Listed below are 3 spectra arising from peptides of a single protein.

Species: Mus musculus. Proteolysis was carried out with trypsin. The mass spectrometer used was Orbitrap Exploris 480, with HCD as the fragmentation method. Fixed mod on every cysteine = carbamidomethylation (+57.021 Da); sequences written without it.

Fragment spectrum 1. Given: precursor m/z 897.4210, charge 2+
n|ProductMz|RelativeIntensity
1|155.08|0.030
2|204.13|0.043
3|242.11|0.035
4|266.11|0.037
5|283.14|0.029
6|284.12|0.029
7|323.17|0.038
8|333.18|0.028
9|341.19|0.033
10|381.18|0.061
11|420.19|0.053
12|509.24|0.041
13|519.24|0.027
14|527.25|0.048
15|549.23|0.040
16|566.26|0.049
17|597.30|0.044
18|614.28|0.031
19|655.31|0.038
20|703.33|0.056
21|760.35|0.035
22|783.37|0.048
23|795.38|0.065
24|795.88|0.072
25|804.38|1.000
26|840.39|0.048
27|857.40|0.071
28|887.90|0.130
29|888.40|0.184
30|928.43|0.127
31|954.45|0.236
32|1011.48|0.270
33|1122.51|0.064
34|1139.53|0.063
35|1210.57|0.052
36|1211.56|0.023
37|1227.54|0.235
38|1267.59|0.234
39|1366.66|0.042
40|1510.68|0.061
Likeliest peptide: GEPGSVGAQGPPGPSGEEGK [secure]
Ion assignments: [(204.13, "y2+"), (333.18, "y3+"), (519.24, "y5+"), (703.33, "y7+"), (760.35, "y8+"), (857.40, "y9+"), (954.45, "y10+"), (1011.48, "y11+"), (1139.53, "y12+"), (1210.57, "y13+"), (1267.59, "y14+"), (1366.66, "y15+"), (804.38, "y18++"), (284.12, "b3+"), (527.25, "b6+"), (655.31, "b8+"), (783.37, "b9+"), (840.39, "b10+"), (1122.51, "y12-NH3+"), (795.38, "y18-H2O++"), (795.88, "y18-NH3++"), (266.11, "b3-H2O+"), (509.24, "b6-H2O+"), (566.26, "b7-H2O+"), (155.08, "int PG"), (242.11, "int PGS"), (283.14, "int QGP")]

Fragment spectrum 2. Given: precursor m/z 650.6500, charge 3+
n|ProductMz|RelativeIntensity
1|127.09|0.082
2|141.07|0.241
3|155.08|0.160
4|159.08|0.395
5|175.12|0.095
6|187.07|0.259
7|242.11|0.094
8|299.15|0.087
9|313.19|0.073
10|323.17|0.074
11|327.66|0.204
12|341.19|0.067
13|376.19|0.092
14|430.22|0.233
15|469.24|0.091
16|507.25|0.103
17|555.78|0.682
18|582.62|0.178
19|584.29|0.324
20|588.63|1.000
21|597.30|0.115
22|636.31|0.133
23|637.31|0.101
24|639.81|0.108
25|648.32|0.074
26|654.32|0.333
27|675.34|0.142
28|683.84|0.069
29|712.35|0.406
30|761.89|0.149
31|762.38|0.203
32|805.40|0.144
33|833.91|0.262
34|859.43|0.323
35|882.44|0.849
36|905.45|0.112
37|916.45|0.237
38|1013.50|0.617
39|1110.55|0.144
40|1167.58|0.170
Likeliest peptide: GEPGSVGAQGPPGPSGEEGKR [secure]
Ion assignments: [(175.12, "y1+"), (675.34, "y6+"), (762.38, "y7+"), (859.43, "y8+"), (430.22, "y8++"), (916.45, "y9+"), (1013.50, "y10+"), (507.25, "y10++"), (1110.55, "y11+"), (555.78, "y11++"), (1167.58, "y12+"), (584.29, "y12++"), (648.32, "y13++"), (683.84, "y14++"), (712.35, "y15++"), (761.89, "y16++"), (805.40, "y17++"), (833.91, "y18++"), (882.44, "y19++"), (588.63, "y19+++"), (187.07, "b2+"), (639.81, "y13-NH3++"), (159.08, "a2+"), (127.09, "int PG-CO"), (155.08, "int PG"), (242.11, "int PGS"), (469.24, "int PGSVGA")]

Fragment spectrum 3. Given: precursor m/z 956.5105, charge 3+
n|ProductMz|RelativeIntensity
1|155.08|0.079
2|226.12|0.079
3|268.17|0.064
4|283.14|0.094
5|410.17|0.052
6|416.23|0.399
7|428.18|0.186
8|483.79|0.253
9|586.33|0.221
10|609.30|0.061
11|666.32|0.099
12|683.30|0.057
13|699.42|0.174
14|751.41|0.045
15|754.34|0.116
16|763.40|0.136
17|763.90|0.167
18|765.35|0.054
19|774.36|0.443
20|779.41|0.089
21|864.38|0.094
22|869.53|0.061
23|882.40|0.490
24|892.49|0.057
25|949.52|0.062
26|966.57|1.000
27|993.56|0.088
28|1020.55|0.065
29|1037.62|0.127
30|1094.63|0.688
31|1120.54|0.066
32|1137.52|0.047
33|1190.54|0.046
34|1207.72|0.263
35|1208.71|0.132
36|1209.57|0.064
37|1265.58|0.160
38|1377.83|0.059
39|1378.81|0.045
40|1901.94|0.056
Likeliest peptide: GPSGEPGTAGAPGTAGPQGLLGAPGILGLPGSR [secure]
Ion assignments: [(416.23, "y4+"), (586.33, "y6+"), (699.42, "y7+"), (869.53, "y9+"), (966.57, "y10+"), (483.79, "y10++"), (1094.63, "y12+"), (1207.72, "y13+"), (1377.83, "y15+"), (993.56, "y22++"), (155.08, "b2+"), (428.18, "b5+"), (683.30, "b8+"), (754.34, "b9+"), (882.40, "b11+"), (1137.52, "b14+"), (1265.58, "b16+"), (1901.94, "b23+"), (410.17, "b5-H2O+"), (864.38, "b11-H2O+"), (1190.54, "b15-H2O+"), (226.12, "int PQ"), (268.17, "int PGI"), (283.14, "int GPQ")]

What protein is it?
Collagen alpha-2(I) chain (Col1a2, Q01149).

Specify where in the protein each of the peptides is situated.
GEPGSVGAQGPPGPSGEEGK (367-386), GEPGSVGAQGPPGPSGEEGKR (367-387), GPSGEPGTAGAPGTAGPQGLLGAPGILGLPGSR (853-885).

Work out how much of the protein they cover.
The coverage comes to 54 of 1372 residues, or 4%.